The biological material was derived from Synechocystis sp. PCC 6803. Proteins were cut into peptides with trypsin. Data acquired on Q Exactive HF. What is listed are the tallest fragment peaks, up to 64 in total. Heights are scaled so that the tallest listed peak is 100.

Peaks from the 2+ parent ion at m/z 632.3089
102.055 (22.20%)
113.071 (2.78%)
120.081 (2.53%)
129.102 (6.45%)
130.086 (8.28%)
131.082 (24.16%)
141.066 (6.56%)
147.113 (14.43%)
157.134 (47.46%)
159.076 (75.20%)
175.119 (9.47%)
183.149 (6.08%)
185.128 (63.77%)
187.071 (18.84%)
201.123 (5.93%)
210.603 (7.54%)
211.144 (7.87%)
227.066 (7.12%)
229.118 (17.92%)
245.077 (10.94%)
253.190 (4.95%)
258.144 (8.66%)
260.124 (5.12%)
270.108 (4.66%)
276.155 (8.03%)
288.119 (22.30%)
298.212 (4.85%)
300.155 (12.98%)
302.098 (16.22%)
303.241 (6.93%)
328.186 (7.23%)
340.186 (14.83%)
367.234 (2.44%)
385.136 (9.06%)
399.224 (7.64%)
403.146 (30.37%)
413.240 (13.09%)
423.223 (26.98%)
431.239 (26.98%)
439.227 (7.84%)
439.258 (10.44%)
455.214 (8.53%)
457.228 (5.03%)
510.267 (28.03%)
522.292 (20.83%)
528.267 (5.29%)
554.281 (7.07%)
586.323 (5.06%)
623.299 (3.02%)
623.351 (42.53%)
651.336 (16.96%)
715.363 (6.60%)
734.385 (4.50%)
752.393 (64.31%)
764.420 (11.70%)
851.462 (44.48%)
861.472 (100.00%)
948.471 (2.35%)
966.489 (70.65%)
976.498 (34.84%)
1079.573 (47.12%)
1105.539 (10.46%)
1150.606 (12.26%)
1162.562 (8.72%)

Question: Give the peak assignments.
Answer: y1 +K (147.113); y2 +E (276.155); y3 +F (423.223); y4 +V (522.292); y5 +E (651.336); y6 +L (764.420); y7 +P (861.472); y7 2+ (431.239); y8 +D (976.498); y9 +E (1105.539); y10 +G (1162.562); b2 +TG (159.076); b3 +E (288.119); b4 +D (403.146); y1-H2O (129.102); y1-NH3 (130.086); y2-H2O (258.144); b2-H2O (141.066); b3-H2O (270.108); b4-H2O (385.136); a2 (131.082); a3 (260.124); precursor-H2O 2+ (623.299); internal PL-CO (183.149); internal GE (187.071); internal EV-CO (201.123); internal PL (211.144); internal ED-H2O (227.066); internal EV (229.118); internal ED (245.077); internal GED (302.098); internal PLE (340.186); internal PLEV (439.258); internal EDPL (455.214); internal PLEVF (586.323); internal PLEVFE (715.363); immonium E (102.055); immonium F (120.081)

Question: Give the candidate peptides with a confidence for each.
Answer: TGEDPLEVFEK (firm)
Apparently also in the isolation window: LALDVEIATYR (2+), giving y1 (175.119); b2 (185.128); b3 (298.212); b4 (413.240); y3 (439.227); y4 (510.267); y5 (623.351); y6 (752.393); y7 (851.462); y8 (966.489); y9 (1079.573); y10 (1150.606)